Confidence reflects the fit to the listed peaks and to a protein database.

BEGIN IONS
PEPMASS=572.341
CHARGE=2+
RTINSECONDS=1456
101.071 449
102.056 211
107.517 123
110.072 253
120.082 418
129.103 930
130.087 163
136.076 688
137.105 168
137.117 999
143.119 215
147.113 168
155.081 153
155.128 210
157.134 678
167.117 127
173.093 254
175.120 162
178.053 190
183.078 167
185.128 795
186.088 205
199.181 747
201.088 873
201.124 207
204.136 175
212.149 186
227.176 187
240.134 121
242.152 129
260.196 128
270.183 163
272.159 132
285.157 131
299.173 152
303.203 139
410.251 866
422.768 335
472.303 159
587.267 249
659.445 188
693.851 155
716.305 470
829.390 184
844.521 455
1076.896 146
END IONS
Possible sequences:
* EAVGQLK(+8.01)PTGK(+8.01) (confidence 0.99)
Mods: a heavy SILAC label on K7 and a heavy SILAC label on K11; Calculated mass: 1142.6630 Da; Share of listed intensity explained: 40%; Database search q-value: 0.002; From protein: Nestin (NES, P48681); Position in protein: 609-619; Stretches of unproven order: E1-A2, G4-Q5, L6-K7, P8-T9
What each peak is:
mz,ion
155.128,y_1 +K(+8.01)
212.149,y_2 +G
410.251,y_4 +PT
659.445,y_6 +LK(+8.01)
844.521,y_8 +GQ
422.768,y_8²⁺
472.303,y_9²⁺ +V
201.088,b_2 +EA
137.117,y_1-H2O
183.078,b_2-H2O
102.056,a_1
173.093,a_2
272.159,a_3
285.157,internal-VGQ
299.173,internal-GQL
101.071,imm. Q

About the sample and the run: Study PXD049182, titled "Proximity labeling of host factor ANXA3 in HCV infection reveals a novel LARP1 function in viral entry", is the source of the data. The sample: organism: Homo sapiens; hepatitis C virus; strain: Huh7.5; material: cell lysate streptavidin pull-down; extract: biotinylated proteins, streptavidin enrichment, in-gel trypsin digest. Protein cleavage by trypsin. Instrument: Q Exactive, HCD.